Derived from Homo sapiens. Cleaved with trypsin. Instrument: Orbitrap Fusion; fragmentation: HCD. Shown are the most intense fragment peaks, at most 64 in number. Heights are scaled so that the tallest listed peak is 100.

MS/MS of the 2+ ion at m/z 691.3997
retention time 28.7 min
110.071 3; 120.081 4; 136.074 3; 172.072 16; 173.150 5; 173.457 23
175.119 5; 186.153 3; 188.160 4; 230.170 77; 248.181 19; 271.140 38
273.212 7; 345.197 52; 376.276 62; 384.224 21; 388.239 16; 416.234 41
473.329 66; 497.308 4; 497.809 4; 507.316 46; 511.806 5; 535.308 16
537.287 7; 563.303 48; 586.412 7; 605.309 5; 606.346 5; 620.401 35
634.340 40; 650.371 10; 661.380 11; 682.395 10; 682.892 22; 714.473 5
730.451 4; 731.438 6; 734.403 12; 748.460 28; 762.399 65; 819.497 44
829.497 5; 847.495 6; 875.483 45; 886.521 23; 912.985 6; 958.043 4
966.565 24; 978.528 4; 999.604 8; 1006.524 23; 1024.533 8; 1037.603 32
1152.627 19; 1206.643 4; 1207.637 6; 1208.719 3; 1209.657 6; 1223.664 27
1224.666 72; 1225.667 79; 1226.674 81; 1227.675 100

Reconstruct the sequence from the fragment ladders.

The precursor ion at m/z 691.3997 carries charge 2+, so its neutral mass is 1380.785 Da.

y ladder from the C-terminus, baseline water + proton = 19.018:
y1 376.276: +357.258 = K(+229.16)
y2 507.316: +131.040 = M
y3 620.401: +113.085 = L/I
y4 748.460: +128.059 = Q
y5 819.497: +71.037 = A
y6 966.565: +147.068 = F
y7 1037.603: +71.038 = A
From the last y ion to the whole peptide (MH+): 344.19 = D with the terminal +229.16

Take a proton (1.007) as the start and read the b series from the N-terminus:
b1 345.197: +344.190 = D with the terminal +229.16
b2 416.234: +71.037 = A
b3 563.303: +147.069 = F
b4 634.340: +71.037 = A
b5 762.399: +128.059 = Q
b6 875.483: +113.084 = L/I
b7 1006.524: +131.041 = M
What is left from the last b ion to MH+ less water: 357.26 = K(+229.16)

The matching peptide is (+229.16)-DAFAQLMK(+229.16); 1380.784 Da is its calculated mass. The ladders do not distinguish L from I.

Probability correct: 99%
Peak labels: 120.081 imm. F, 230.170 tag ion, 345.197 b1, 376.276 y1, 388.239 a2, 416.234 b2, 507.316 y2, 535.308 a3, 563.303 b3, 606.346 a4, 620.401 y3, 634.340 b4, 682.395 precursor-H2O^2, 682.892 precursor-NH3^2, 730.451 y4-H2O, 731.438 y4-NH3, 734.403 a5, 748.460 y4, 762.399 b5, 819.497 y5, 875.483 b6, 966.565 y6, 978.528 a7, 1006.524 b7, 1037.603 y7